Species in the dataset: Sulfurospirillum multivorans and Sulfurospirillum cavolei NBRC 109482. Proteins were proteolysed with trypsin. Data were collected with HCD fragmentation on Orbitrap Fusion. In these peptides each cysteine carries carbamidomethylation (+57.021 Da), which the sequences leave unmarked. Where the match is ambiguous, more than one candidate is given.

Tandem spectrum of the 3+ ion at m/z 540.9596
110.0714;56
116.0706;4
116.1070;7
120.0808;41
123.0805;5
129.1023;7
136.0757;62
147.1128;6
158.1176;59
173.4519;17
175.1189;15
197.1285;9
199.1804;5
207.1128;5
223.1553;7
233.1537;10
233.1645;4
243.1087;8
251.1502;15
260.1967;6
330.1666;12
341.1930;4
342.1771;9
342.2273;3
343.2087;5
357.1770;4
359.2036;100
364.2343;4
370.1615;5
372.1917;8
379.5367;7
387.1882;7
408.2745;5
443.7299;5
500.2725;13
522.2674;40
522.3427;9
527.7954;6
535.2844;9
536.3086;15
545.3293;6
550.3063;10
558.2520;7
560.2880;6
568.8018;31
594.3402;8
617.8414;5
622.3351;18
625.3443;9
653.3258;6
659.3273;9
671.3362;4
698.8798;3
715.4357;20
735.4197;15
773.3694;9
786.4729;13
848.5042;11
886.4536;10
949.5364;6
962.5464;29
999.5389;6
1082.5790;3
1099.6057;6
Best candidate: [-17.0265]-QLFLHLLNHYPSR (confidence 0.99)
Mods: cyclisation to pyroglutamate on the N-terminus
Theoretical neutral mass: 1619.8572 Da
Precursor error: -0.2 ppm
Bond coverage: 10 of 12
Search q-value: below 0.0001
Protein's organism: Sulfurospirillum multivorans
Measured neutral mass: 1619.857 Da
Ions assigned:
110.0714;56 "imm(H)"
116.0706;4 "n/a"
116.1070;7 "n/a"
120.0808;41 "imm(F)"
123.0805;5 "n/a"
129.1023;7 "n/a"
136.0757;62 "imm(Y)"
147.1128;6 "n/a"
158.1176;59 "n/a"
173.4519;17 "n/a"
175.1189;15 "y1"
197.1285;9 "a2"
199.1804;5 "n/a"
207.1128;5 "b2-H2O"
223.1553;7 "internal LH-CO"
233.1537;10 "n/a"
233.1645;4 "n/a"
243.1087;8 "n/a"
251.1502;15 "internal LH"
260.1967;6 "n/a"
330.1666;12 "y5++"
341.1930;4 "y3-H2O"
342.1771;9 "y3-NH3"
342.2273;3 "n/a"
343.2087;5 "n/a"
357.1770;4 "n/a"
359.2036;100 "y3"
364.2343;4 "internal LHL"
370.1615;5 "n/a"
372.1917;8 "b3"
379.5367;7 "n/a"
387.1882;7 "y6++"
408.2745;5 "n/a"
443.7299;5 "y7++"
500.2725;13 "y8++"
522.2674;40 "y4"
522.3427;9 "n/a"
527.7954;6 "n/a"
535.2844;9 "parent-NH3+++"
536.3086;15 "n/a"
545.3293;6 "n/a"
550.3063;10 "b9++"
558.2520;7 "n/a"
560.2880;6 "y9-NH3++"
568.8018;31 "y9++"
594.3402;8 "a5"
617.8414;5 "n/a"
622.3351;18 "b5"
625.3443;9 "y10++"
653.3258;6 "n/a"
659.3273;9 "y5"
671.3362;4 "n/a"
698.8798;3 "y11++"
715.4357;20 "n/a"
735.4197;15 "b6"
773.3694;9 "y6"
786.4729;13 "n/a"
848.5042;11 "b7"
886.4536;10 "y7"
949.5364;6 "n/a"
962.5464;29 "b8"
999.5389;6 "y8"
1082.5790;3 "b9-NH3"
1099.6057;6 "b9"